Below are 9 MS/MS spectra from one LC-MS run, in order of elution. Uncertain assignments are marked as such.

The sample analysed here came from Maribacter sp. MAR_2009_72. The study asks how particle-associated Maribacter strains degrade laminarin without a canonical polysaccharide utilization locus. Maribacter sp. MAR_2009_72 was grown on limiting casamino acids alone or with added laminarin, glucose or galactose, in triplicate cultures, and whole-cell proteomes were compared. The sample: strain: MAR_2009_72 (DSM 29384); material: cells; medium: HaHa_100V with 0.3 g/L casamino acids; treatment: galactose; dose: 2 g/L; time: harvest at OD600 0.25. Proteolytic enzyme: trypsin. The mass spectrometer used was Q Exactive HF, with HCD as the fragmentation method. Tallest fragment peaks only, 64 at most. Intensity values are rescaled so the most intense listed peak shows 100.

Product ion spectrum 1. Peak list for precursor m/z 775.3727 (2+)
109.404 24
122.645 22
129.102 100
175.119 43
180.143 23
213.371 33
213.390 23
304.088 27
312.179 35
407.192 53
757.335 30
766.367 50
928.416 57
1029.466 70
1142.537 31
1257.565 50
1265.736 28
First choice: KYDLTTNTNGEHR at M+1
Estimated confidence: high, 99%
Other contenders: none in contention
Chemical formula: C64H101N21O24
Calculated mass: 1547.7328 Da
Explained intensity: 56%
Peak assignments: y1 175.119, y2 312.179, y8 928.416, y9 1029.466, y10 1142.537, y11 1257.565, b3 407.192, prec-NH3(2+) 766.367

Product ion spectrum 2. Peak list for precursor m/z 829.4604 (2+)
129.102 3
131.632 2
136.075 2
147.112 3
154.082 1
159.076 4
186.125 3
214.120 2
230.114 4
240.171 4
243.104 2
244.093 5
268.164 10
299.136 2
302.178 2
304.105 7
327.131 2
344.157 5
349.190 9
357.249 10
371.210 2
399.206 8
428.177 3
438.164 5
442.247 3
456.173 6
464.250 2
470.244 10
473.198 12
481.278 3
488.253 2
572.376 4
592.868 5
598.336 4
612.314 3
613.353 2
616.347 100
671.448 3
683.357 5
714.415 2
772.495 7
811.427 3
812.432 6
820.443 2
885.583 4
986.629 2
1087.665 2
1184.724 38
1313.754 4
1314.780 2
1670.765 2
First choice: TGANEPTTITVSKPIK at M+1
Estimated confidence: high, 99%
Other contenders: none in contention
Chemical formula: C72H125N19O25
Calculated mass: 1655.9094 Da
Explained intensity: 36%
Peak assignments: y1 147.112, y3 357.249, y5 572.376, y6 671.448, y7 772.495, y8 885.583, y9 986.629, y10 1087.665, y11 1184.724, y11(2+) 592.868, y12 1313.754, y13(2+) 714.415, b2 159.076, b3 230.114, b4 344.157, b5 473.198, y1-H2O 129.102, b4-NH3 327.131, b5-NH3 456.173, prec-NH3(2+) 820.443, internal PTTITV 613.353

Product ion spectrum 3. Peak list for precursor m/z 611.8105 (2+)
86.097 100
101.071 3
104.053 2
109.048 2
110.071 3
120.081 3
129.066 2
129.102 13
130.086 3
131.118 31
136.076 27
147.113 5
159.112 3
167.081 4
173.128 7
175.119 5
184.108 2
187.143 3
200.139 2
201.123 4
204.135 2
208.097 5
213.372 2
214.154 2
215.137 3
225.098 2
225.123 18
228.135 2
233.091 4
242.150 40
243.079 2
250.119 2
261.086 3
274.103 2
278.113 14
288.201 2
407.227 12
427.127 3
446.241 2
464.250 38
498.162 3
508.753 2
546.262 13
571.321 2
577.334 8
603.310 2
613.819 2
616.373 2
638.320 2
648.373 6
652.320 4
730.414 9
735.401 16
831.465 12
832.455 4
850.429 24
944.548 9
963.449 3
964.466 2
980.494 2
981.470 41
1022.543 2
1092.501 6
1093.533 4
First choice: IQMN(+0.98)SAIGPYK
Estimated confidence: high, 99%
Other contenders: none in contention
Chemical formula: C54H87N13O17S
Calculated mass: 1221.6064 Da
Explained intensity: 68%
Peak assignments: y1 147.113, y3 407.227, y4 464.250, y5 577.334, y6 648.373, y7 735.401, y8 850.429, y9 981.470, b2 242.150, y1-H2O 129.102, y1-NH3 130.086, y4-H2O 446.241, y10-NH3 1092.501, y10-H2O(2+) 546.262, b2-NH3 225.123, a2 214.154, internal N(+0.98)SA 274.103, Imm-L/I 86.097, Imm-Q 101.071, Imm-M 104.053, Imm-Y 136.076

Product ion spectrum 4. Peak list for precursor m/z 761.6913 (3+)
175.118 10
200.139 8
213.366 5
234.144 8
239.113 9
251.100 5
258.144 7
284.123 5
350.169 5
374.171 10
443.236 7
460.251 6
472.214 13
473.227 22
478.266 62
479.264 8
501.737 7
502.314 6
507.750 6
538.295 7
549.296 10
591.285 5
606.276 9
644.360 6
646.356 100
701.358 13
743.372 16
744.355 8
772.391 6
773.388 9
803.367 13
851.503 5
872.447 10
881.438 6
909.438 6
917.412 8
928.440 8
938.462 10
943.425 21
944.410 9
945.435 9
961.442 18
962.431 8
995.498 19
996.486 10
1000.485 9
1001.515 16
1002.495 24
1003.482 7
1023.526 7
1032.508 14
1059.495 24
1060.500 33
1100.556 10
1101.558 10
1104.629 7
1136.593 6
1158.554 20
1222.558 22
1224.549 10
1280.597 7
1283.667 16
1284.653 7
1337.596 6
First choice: YRDVGPDGTVYGGPM(+15.99)YYLSR at M+1
Estimated confidence: high, 99%
Other contenders: none in contention
Chemical formula: C102H148N26O32S
Calculated mass: 2281.0474 Da
Explained intensity: 35%
Peak assignments: y1 175.118, y4 538.295, y5 701.358, y7 945.435, y7(2+) 473.227, y8(2+) 501.737, y9 1059.495, y10 1222.558, b5 591.285, b7 803.367, b9 961.442, b10 1060.500, b12 1280.597, b13 1337.596, y8-CH4SO 938.462, y10-CH4SO 1158.554, b9-H2O 943.425, b9-NH3 944.410, b9-H2O(2+) 472.214, a10 1032.508, internal GTV 258.144

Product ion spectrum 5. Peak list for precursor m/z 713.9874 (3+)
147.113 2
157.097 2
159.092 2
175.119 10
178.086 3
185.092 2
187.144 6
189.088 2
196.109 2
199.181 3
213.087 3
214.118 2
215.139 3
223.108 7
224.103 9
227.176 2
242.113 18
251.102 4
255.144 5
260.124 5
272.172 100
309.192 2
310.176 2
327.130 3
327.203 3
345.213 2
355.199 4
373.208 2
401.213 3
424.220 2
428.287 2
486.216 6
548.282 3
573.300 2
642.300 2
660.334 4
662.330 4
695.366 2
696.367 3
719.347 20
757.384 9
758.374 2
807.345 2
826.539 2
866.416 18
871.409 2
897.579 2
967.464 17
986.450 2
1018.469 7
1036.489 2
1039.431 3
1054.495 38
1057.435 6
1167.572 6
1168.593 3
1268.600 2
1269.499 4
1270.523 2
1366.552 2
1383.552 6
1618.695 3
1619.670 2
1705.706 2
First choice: YSFDN(+0.98)RWSPDNPSSVDPR
Estimated confidence: medium, 80%
Other contenders: none in contention
Peak assignments: y1 175.119, y2 272.172, y5 573.300, y6 660.334, y7 757.384, y9 986.450, b2 251.102, b8 1057.435, b11 1383.552, y2-NH3 255.144, b8-H2O 1039.431, a2 223.108, internal SP-CO 157.097, internal SP 185.092, internal PD 213.087, internal PDN 327.130, internal PSSVD 486.216, Imm-W 159.092

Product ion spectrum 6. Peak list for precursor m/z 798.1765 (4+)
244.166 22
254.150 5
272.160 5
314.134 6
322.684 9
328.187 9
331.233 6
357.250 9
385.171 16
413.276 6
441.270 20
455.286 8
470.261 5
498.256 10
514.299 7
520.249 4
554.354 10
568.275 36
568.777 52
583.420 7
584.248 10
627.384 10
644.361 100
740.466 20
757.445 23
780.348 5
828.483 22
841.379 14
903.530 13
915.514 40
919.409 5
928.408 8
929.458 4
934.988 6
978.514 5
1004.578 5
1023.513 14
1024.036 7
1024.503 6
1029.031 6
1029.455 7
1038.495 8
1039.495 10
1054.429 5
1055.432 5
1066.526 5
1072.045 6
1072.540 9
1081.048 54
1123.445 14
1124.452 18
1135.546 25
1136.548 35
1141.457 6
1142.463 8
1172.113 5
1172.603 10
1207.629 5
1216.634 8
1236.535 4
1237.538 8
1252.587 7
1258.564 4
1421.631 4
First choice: KNLSALLYTQTSPGRGETGADISAIPTDAIK at M+1
Estimated confidence: fairly high, 90%
Other contenders: none in contention
Chemical formula: C138H230N38O48
Calculated mass: 3187.6725 Da
Explained intensity: 48%
Peak assignments: y3 331.233, y6 644.361, y6(2+) 322.684, y7 757.445, y8 828.483, y9 915.514, y19(2+) 934.988, y20(2+) 978.514, y21(2+) 1029.031, b5 514.299, b6 627.384, b7 740.466, b8 903.530, b9 1004.578, b21(2+) 1081.048, b24(2+) 1216.634, b21-H2O(2+) 1072.045, b21-NH3(2+) 1072.540, b23-NH3(2+) 1172.603, b24-H2O(2+) 1207.629, internal LSA-H2O 254.150, internal LSA 272.160, internal PTD 314.134, internal PTDA 385.171, internal PTDAI 498.256

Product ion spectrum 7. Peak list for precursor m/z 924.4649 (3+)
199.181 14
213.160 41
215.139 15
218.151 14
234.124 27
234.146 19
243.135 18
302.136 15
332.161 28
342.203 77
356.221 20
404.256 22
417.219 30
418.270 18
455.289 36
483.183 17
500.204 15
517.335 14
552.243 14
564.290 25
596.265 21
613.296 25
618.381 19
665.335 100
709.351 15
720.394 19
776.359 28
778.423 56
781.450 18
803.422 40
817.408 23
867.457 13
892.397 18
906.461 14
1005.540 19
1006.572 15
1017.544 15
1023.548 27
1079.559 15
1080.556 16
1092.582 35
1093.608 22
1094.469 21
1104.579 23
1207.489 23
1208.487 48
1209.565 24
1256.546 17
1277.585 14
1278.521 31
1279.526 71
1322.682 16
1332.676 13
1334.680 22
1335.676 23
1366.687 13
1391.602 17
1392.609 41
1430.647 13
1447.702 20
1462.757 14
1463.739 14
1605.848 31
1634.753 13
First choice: FTTIGLDQEITGQNTQNQYTLGLSK at M+1
Estimated confidence: low, 50%
Other contenders: FTTIGLDQ(+0.98)EITGQNTQNQYTLGLSK - very low, 15%; FTTIGLDQEITGQ(+0.98)NTQNQYTLGLSK - very low, 10%; FTTIGLDQEITGQN(+0.98)TQNQYTLGLSK - very low, 10%
The extra dalton could be deamidation or an isotope peak.
Peak assignments (best match): y2 234.146, y4 404.256, y5 517.335, y6 618.381, y7 781.450, y9 1023.548, y12 1366.687, y9-H2O 1005.540, b3-H2O 332.161

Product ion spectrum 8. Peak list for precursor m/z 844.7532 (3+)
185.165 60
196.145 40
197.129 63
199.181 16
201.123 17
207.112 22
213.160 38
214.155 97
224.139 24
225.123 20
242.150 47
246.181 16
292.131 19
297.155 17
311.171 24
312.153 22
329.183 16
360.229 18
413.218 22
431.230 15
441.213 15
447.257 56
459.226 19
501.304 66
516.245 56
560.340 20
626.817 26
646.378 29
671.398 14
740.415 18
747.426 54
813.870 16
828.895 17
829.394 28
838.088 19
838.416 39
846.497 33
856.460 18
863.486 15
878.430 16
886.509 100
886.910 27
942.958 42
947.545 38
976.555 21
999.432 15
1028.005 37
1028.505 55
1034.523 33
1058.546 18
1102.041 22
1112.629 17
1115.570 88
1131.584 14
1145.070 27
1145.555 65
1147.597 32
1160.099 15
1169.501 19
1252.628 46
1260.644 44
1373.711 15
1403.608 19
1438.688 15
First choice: QLSFGLLDMSWHGGDPTQISNVK at M+2
Estimated confidence: high, 99%
Other contenders: none in contention
Chemical formula: C112H172N30O35S
Calculated mass: 2529.2322 Da
Explained intensity: 51%
Peak assignments: y2 246.181, y3 360.229, y4 447.257, y5 560.340, y8 886.509, y10 1058.546, y11 1115.570, y12 1252.628, y12(2+) 626.817, y15(2+) 828.895, y17(2+) 942.958, y19(2+) 1028.005, b2 242.150, b3 329.183, b2-H2O 224.139, b2-NH3 225.123, b3-H2O 311.171, b3-NH3 312.153, b4-NH3 459.226, b5-NH3 516.245, b8-H2O 856.460, b15-H2O(2+) 813.870, a2 214.155, prec-H2O(3+) 838.088, prec-NH3(3+) 838.416, internal LS 201.123, internal SFG 292.131, y15(2+) M+1 829.394, y19(2+) M+1 1028.505

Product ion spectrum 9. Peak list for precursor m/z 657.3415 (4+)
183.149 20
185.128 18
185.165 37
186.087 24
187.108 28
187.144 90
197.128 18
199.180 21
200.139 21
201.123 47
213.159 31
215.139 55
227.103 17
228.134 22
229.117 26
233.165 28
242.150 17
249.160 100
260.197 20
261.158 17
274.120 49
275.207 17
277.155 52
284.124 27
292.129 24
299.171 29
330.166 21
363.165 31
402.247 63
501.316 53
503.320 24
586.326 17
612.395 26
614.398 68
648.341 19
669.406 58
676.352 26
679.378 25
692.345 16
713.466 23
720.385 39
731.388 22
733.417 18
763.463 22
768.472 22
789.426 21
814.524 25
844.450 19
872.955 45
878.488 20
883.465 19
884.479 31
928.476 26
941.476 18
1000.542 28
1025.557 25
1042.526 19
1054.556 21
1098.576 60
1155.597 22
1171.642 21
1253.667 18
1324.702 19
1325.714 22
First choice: GSFAIYLEPWHADIFDFLDLKK at M+1
Estimated confidence: high, 99%
Other contenders: none in contention
Chemical formula: C128H181N27O33
Calculated mass: 2624.3315 Da
Explained intensity: 19%
Peak assignments: y2 275.207, y4 503.320, y6 763.463, y7 878.488, y8 1025.557, y10 1253.667, y11 1324.702, y12(2+) 731.388, y14(2+) 872.955, b3 292.129, b4 363.165, y15-H2O(2+) 928.476, b3-H2O 274.120, y11 M+1 1325.714